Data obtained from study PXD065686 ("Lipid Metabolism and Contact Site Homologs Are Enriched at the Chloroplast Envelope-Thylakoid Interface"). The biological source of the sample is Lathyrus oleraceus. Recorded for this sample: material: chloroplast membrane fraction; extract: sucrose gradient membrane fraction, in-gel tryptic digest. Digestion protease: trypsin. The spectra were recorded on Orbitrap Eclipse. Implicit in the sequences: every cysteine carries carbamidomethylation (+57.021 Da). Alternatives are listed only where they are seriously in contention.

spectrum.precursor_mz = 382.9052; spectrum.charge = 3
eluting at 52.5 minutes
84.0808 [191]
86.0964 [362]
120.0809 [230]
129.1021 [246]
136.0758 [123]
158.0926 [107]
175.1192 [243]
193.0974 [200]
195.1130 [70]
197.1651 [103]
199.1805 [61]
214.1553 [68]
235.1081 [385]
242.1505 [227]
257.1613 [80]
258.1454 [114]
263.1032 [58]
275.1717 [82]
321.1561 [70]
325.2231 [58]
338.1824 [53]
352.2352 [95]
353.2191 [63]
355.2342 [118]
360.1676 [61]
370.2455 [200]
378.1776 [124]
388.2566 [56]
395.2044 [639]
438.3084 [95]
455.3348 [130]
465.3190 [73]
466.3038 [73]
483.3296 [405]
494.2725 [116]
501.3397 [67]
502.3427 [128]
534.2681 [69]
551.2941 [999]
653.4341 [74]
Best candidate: KLQLIGVGYR
Probability: 99%
Modifications: none; Formula: C53H91N15O13; Calculated monoisotopic mass: 1145.6921 Da; Share of listed intensity explained: 69%; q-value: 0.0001; Source protein: Large ribosomal subunit protein uL6c (KIW84_012907, A0A9D5GXB0); Position in protein: 153-162; Observed mass: 1145.694 Da; Order not shown by the fragments: K1-Q3
Ions assigned:
84.0808 [191] K-NH3 immonium
86.0964 [362] L/I immonium
120.0809 [230] unknown
129.1021 [246] unknown
136.0758 [123] Y immonium
158.0926 [107] y1-NH3
175.1192 [243] y1
193.0974 [200] unknown
195.1130 [70] unknown
197.1651 [103] unknown
199.1805 [61] unknown
214.1553 [68] internal-LQ-CO
235.1081 [385] unknown
242.1505 [227] internal-LQ
257.1613 [80] unknown
258.1454 [114] unknown
263.1032 [58] unknown
275.1717 [82] unknown
321.1561 [70] y2-NH3
325.2231 [58] unknown
338.1824 [53] y2
352.2352 [95] b3-H2O
353.2191 [63] b3-NH3
355.2342 [118] internal-LQL
360.1676 [61] unknown
370.2455 [200] b3
378.1776 [124] y3-NH3
388.2566 [56] unknown
395.2044 [639] y3
438.3084 [95] unknown
455.3348 [130] a4
465.3190 [73] b4-H2O
466.3038 [73] b4-NH3
483.3296 [405] b4
494.2725 [116] y4
501.3397 [67] unknown
502.3427 [128] unknown
534.2681 [69] y5-NH3
551.2941 [999] y5
653.4341 [74] b6